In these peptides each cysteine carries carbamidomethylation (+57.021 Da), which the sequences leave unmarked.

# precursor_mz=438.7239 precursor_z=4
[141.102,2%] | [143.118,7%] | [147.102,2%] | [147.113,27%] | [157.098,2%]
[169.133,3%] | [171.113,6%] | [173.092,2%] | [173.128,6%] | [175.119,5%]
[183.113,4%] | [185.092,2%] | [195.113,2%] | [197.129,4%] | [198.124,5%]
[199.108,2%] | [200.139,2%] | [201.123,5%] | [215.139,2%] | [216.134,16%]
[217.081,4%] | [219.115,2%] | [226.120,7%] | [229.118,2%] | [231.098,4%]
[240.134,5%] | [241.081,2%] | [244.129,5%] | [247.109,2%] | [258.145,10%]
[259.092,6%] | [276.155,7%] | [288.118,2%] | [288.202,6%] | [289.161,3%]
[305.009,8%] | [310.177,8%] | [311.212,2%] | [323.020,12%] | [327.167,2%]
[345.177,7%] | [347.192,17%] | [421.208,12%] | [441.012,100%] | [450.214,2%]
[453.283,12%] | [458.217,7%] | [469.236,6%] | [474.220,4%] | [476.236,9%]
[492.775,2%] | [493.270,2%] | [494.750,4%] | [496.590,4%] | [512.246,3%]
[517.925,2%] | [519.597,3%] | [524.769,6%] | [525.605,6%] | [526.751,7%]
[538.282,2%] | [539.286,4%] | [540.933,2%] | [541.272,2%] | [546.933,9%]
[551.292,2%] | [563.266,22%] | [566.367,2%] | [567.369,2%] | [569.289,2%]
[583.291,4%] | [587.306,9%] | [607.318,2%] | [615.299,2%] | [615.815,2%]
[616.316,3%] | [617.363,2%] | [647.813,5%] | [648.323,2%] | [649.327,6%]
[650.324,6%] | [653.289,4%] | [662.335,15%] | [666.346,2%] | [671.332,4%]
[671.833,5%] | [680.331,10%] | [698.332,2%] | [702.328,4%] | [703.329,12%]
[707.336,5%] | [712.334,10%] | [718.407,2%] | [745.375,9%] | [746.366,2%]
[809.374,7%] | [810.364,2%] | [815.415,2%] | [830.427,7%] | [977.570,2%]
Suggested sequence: LSKEEIDKM[Oxidation]VSEAEK
ID confidence: 99%
Modified residues: oxidation on M9
Elemental formula: C73H126N18O29S
Theoretical neutral mass: 1750.8659 Da
Precursor error: +0.3 ppm
Cleavages seen: 14 of 14
Observed mass: 1750.866 Da
Fragment ions: y(1) +K 147.11, y(2) +E 276.16, y(3) +A 347.19, y(4) +E 476.24, y(5) +S 563.27, y(6) +V 662.34, y(7) +M[Oxidation] 809.37, y(8)++ +K 469.24, y(9)++ +D 526.75, y(10)++ +I 583.29, y(11)++ +E 647.81, y(12)++ +E 712.33, y(13)+++ +K 517.93, y(14)+++ +S 546.93, b(2) +LS 201.12, b(5) +KEE 587.31, b(7) +ID 815.42, y(2)-H2O 258.15, y(4)-H2O 458.22, y(7)-CH4SO 745.38, y(9)-CH4SO++ 494.75, y(10)-CH4SO++ 551.29, y(11)-CH4SO++ 615.82, y(12)-CH4SO++ 680.33, b(2)-H2O 183.11, b(5)-H2O 569.29, a(2) 173.13, internal SEA 288.12, internal SKE-H2O 327.17, internal SKE 345.18, internal SKEE 474.22, y(11)++ iso1 648.32, y(7)-CH4SO iso1 746.37, y(7) iso1 810.36

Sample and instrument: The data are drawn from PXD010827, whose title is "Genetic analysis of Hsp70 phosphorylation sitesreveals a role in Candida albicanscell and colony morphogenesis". The biological source of the sample is Candida albicans. Sample conditions: strain: KC807; material: cells; genotype: heptahistidine-tagged SSA1; time: 3 h; extract: His-tag pulldown of Ssa1, gel band 70-85 kDa, trypsin digest. MS/MS acquired on Q Exactive.